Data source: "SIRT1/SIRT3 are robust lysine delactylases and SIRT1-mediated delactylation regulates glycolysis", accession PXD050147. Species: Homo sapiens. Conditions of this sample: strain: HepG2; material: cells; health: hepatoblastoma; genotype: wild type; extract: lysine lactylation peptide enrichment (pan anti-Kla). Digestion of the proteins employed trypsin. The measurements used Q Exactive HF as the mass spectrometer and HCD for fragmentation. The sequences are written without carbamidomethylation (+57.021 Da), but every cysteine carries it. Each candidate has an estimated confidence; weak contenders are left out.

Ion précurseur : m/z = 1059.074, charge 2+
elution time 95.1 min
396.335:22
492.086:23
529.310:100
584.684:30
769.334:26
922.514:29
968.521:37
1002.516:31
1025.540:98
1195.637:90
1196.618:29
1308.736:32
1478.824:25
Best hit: LPGEGNAGLLGLGPEAAAPGK[Lactyl]R
Match probability: 40%
Lower-ranked matches: something unlisted (prob. 60%)
Observed mass: 2116.133 Da
Peak identities:
529.310	y4+
922.514	b10+
968.521	y9+
1002.516	y21++
1025.540	y10+
1195.637	y12+
1308.736	y13+
1478.824	y15+